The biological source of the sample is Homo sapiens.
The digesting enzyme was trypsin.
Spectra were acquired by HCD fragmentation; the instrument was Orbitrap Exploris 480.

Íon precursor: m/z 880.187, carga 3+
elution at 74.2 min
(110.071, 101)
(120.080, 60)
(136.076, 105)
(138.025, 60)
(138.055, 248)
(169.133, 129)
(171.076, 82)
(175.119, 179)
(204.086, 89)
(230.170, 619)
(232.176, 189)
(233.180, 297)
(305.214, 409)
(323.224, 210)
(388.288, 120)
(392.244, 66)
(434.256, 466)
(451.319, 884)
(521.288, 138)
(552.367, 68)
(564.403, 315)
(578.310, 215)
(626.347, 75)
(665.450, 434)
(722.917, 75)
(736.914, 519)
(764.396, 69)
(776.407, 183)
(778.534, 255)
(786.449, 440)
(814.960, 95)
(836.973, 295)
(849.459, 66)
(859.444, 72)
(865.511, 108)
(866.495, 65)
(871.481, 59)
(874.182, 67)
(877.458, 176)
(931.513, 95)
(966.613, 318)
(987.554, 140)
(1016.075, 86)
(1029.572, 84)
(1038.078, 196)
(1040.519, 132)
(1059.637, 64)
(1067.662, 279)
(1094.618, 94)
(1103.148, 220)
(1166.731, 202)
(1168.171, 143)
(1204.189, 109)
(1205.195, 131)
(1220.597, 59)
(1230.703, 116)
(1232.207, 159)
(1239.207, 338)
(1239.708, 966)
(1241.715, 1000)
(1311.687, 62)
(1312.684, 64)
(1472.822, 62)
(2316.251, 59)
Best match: (tmtpro)-ESGPTTYK(tmtpro)VTSTLTIK(tmtpro) (0.99)
Bond coverage: 13 of 15 | Order not fixed by the main ion series: P4-T5, S11-T12
Labelled peaks: 451.319: y1+ +K(tmtpro); 564.403: y2+ +I; 665.450: y3+ +T; 778.534: y4+ +L; 966.613: y6+ +ST; 1067.662: y7+ +T; 1166.731: y8+ +V; 1059.637: y14++; 1103.148: y15++ +S; 434.256: b1+ +(tmtpro)-E; 521.288: b2+ +S; 578.310: b3+ +G; 776.407: b5+ +PT; 877.458: b6+ +T; 1040.519: b7+ +Y; 1472.822: b8+ +K(tmtpro); 736.914: b8++; 786.449: b9++ +V; 836.973: b10++ +T; 987.554: b13++ +STL; 1038.078: b14++ +T; 1094.618: b15++ +I; 859.444: b6-H2O+; 871.481: b11-H2O++; 1029.572: b14-NH3++; 849.459: a6+; 874.182: prec-H2O+++; 136.076: immonium Y; 305.214: intact tag